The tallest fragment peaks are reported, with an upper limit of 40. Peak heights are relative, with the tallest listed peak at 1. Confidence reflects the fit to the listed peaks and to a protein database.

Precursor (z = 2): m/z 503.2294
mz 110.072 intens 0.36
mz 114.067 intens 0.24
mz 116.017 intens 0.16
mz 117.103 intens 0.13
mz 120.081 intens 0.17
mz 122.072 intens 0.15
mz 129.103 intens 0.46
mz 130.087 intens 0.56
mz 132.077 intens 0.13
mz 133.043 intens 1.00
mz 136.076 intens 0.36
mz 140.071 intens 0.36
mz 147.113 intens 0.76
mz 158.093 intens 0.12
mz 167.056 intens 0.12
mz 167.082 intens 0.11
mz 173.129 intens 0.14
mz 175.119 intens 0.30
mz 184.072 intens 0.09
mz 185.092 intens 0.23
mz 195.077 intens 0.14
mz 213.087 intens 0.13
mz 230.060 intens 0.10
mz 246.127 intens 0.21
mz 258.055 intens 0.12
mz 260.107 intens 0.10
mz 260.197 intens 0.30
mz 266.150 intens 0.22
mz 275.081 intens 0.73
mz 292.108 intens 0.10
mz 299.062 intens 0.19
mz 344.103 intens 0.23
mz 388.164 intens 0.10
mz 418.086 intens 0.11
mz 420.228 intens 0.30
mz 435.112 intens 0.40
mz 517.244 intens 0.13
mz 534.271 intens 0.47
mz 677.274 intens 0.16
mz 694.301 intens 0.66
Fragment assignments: 129.10 -> y1-H2O | 130.09 -> y1-NH3 | 133.04 -> imm C(cam) | 147.11 -> y1 | 185.09 -> a2 | 195.08 -> b2-H2O | 213.09 -> b2 | 260.20 -> y2 | 388.16 -> int. NC(+57.02)L | 420.23 -> y3 | 435.11 -> int. C(+57.02)NC(+57.02) | 517.24 -> y4-NH3 | 534.27 -> y4 | 677.27 -> y5-NH3 | 694.30 -> y5
Call: (-17.03)-QTVC(+57.02)NC(+57.02)LK
Confidence: secure
Chemical formula: C40H68N12O14S2 | Mass error: +2.3 ppm | Intensity explained: 53% | Bonds covered: 6 of 7 | Neutral mass: 1004.444 Da

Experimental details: The proteins had been digested by trypsin.